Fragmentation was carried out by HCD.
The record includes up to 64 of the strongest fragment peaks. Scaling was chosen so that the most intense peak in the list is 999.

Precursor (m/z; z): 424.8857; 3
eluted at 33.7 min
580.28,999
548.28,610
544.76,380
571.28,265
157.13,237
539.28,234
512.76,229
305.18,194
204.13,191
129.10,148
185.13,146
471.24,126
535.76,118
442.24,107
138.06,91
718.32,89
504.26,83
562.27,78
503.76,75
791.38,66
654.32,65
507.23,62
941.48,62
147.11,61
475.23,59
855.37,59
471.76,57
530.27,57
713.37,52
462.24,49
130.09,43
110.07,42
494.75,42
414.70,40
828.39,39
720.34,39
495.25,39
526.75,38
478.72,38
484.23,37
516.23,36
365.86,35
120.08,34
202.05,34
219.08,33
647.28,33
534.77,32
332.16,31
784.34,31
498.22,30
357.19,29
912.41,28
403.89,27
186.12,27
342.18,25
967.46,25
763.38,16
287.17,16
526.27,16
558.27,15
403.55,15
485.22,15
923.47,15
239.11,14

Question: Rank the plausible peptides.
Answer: IAM(+15.99)LDRDHTGK (99%)

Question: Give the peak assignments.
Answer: 580.28 is y10^2+, 548.28 is y10-CH4SO^2+, 544.76 is y9^2+, 571.28 is y10-H2O^2+, 157.13 is a2, 512.76 is y9-CH4SO^2+, 305.18 is y3, 204.13 is y2, 129.10 is y1-H2O, 185.13 is b2, 471.24 is y8^2+, 535.76 is y9-H2O^2+, 442.24 is y4, 941.48 is y8, 147.11 is y1, 713.37 is y6, 462.24 is y8-H2O^2+, 130.09 is y1-NH3, 110.07 is immonium H, 414.70 is y7^2+, 828.39 is y7, 219.08 is internal AM(+15.99), 332.16 is b3, 357.19 is y6^2+, 186.12 is y2-H2O, 287.17 is y3-H2O, 403.55 is precursor-CH4SO^3+, 923.47 is y8-H2O, 239.11 is internal HT

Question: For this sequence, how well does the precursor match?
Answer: theoretical_mz=424.8837; error=+4.7 ppm.

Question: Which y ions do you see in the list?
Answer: y1, y2, y3, y4, y6, y7, y8, y9 and y10.